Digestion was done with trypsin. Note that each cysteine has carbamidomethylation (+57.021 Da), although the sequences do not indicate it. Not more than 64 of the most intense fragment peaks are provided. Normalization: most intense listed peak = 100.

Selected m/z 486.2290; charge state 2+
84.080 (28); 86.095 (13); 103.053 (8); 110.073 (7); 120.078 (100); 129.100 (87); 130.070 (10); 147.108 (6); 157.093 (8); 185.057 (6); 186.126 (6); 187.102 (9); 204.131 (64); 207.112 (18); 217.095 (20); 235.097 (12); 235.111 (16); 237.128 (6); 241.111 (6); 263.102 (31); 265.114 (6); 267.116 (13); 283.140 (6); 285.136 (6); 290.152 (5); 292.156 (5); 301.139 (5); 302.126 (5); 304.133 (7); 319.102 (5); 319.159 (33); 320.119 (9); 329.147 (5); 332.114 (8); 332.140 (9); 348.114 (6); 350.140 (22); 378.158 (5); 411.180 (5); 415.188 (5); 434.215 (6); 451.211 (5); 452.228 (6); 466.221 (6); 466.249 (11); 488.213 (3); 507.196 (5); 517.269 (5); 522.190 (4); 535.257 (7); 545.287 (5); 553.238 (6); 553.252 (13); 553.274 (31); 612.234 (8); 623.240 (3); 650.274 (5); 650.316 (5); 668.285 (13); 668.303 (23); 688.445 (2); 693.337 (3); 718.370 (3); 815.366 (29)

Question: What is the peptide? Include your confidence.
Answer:
#1 GVFDSFDGK: almost certain

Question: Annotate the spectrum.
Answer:
  147.11 y_1 +K
  204.13 y_2 +G
  319.16 y_3 +D
  466.22 y_4 +F
  553.25 y_5 +S
  668.29 y_6 +D
  815.37 y_7 +F
  157.09 b_2 +GV
  187.10 y_2-NH3
  301.14 y_3-H2O
  302.13 y_3-NH3
  535.26 y_5-H2O
  650.27 y_6-H2O
  488.21 b_5-H2O
  129.10 a_2
  263.10 internal-FD
  320.12 internal-FDG
  84.08 K-NH3 immonium
  120.08 F immonium

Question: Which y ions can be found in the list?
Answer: y1, y2, y3, y4, y5, y6 and y7.